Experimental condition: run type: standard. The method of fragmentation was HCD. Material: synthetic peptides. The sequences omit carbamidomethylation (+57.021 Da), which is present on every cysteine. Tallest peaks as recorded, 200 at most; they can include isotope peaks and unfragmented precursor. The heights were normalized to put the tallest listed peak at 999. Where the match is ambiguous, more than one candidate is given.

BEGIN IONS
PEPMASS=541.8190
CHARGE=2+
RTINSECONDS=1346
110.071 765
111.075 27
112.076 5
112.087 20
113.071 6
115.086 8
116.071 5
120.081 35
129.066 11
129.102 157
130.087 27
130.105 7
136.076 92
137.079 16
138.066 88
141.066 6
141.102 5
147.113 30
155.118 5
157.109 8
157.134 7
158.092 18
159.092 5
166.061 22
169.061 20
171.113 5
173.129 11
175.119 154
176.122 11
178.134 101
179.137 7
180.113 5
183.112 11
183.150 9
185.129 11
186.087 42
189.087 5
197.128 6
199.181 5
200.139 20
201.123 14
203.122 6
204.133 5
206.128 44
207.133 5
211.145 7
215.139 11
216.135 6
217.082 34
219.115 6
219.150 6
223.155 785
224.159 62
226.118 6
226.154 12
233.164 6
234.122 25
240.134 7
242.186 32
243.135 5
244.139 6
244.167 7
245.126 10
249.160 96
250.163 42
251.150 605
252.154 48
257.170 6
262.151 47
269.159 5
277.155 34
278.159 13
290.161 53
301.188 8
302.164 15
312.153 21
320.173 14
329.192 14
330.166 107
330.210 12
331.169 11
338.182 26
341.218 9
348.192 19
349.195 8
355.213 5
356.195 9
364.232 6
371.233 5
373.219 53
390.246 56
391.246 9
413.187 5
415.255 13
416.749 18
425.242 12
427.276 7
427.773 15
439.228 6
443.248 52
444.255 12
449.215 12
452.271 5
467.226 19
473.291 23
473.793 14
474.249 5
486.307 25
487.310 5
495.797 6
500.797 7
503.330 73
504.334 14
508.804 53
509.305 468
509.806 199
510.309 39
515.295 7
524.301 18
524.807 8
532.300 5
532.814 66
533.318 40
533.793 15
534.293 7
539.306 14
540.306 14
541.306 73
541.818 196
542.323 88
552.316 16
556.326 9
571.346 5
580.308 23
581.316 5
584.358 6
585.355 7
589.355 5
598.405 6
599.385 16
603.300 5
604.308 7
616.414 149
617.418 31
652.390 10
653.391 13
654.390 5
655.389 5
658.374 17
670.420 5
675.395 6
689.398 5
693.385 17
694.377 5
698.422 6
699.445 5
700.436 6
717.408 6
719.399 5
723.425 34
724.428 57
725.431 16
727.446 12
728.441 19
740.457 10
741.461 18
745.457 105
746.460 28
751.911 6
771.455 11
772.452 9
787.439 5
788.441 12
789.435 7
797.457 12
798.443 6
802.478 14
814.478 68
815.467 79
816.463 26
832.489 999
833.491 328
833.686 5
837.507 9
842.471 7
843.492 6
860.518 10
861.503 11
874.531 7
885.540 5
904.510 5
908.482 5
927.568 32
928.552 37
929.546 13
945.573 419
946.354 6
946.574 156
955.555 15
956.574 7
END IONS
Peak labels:
- y1, 175.119
- y2, 262.151
- y3, 390.246
- y4, 503.330
- y5, 616.414
- y6, 745.457
- y7, 832.489
- y7++, 416.749
- y8, 945.573
- y8++, 473.291
- b2, 251.150
- b3, 338.182
- b4, 467.226
- b5, 580.308
- y1-H2O, 157.109
- y1-NH3, 158.092
- y2-H2O, 244.139
- y2-NH3, 245.126
- y3-NH3, 373.219
- y4-NH3, 486.307
- y5-H2O, 598.405
- y5-NH3, 599.385
- y6-H2O, 727.446
- y7-H2O, 814.478
- y7-NH3, 815.467
- y8-H2O, 927.568
- y8-NH3, 928.552
- b3-H2O, 320.173
- b4-H2O, 449.215
- a2, 223.155
- a4, 439.228
- a5, 552.316
- precursor-H2O++, 532.814
- precursor++, 541.818
- int LS-CO, 173.129
- int LS-H2O, 183.112
- int SE-CO, 189.087
- int LS, 201.123
- int EL-CO, 215.139
- int KS, 216.135
- int SE, 217.082
- int LK, 242.186
- int EL, 243.135
- int LSE-H2O, 312.153
- int LSE, 330.166
- int LSEL, 443.248
- immonium H, 110.071
- immonium R-NH3, 112.087
- immonium H M+1, 111.075
- y1 M+1, 176.122
- a2 M+1, 224.159
- b2 M+1, 252.154
- int LSE M+1, 331.169
- y3 M+1, 391.246
- int LSEL M+1, 444.255
- y8++ M+1, 473.793
- y4-NH3 M+1, 487.310
- y4 M+1, 504.334
- precursor-H2O++ M+1, 533.318
- precursor++ M+1, 542.323
- b5 M+1, 581.316
- y5 M+1, 617.418
- y6 M+1, 746.460
- y7 M+1, 833.491
- y8 M+1, 946.574
Best candidate: HLSELLKSR
Estimated confidence: very high
Other contenders: none
Modifications: none; Formula: C47H83N15O14; Calculated mass: 1081.6244 Da; Cleavages seen: 8 of 8; Stretches of unproven order: none